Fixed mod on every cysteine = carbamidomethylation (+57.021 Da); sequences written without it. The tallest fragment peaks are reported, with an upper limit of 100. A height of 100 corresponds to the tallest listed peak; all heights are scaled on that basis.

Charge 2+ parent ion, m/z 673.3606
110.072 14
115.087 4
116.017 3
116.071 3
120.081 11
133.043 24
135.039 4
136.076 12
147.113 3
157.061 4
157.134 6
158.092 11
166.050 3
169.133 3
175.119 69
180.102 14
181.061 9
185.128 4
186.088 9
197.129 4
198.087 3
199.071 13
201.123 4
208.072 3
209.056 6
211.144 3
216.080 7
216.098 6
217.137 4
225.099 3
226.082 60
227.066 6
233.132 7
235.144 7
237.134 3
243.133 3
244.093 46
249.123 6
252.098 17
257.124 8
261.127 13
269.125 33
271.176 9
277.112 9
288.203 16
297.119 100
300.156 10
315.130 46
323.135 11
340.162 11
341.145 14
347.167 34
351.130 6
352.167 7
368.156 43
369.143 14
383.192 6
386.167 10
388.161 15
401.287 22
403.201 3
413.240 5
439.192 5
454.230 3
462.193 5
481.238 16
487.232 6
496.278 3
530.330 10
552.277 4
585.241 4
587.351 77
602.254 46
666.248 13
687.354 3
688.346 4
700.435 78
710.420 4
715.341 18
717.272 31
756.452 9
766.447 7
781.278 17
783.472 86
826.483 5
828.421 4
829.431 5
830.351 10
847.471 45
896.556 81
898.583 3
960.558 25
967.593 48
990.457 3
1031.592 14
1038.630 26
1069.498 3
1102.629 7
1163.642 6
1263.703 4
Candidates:
1) ENAALM(ox)LGEIIR: 0.99
Chemical formula: C57H100N16O19S
Precursor error: -0.4 ppm
Intensity explained: 65%
Cleavages seen: 10 of 11
Observed mass: 1344.707 Da
Peak annotations: 157.13 is int AL-28, 158.09 is y1-17, 175.12 is y1, 185.13 is int AL, 186.09 is int NA, 216.10 is a2, 226.08 is b2-18, 227.07 is b2-17, 233.13 is int LM(ox)-28, 243.13 is int EI, 244.09 is b2, 257.12 is int NAA, 261.13 is int LM(ox), 271.18 is y2-17, 288.20 is y2, 297.12 is b3-18, 300.16 is int LGE, 315.13 is b3, 368.16 is b4-18, 369.14 is b4-17, 386.17 is b4, 401.29 is y3, 403.20 is int AALM(ox), 413.24 is int LGEI, 481.24 is b5-18, 530.33 is y4, 587.35 is y5, 700.44 is y6, 783.47 is y7-64, 847.47 is y7, 896.56 is y8-64, 960.56 is y8, 967.59 is y9-64, 1031.59 is y9, 1038.63 is y10-64, 1102.63 is y10

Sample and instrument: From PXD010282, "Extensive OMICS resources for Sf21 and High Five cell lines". The study covers Spodoptera frugiperda and Trichoplusia ni. Sample details: strain: Sf21; material: cells; extract: tryptic peptides, high pH reversed-phase prefractionated; method: MaxQuant Andromeda peak list, HCD FTMS. Digestion was done with trypsin. The software merged each recognised isotope cluster into one peak at charge 1.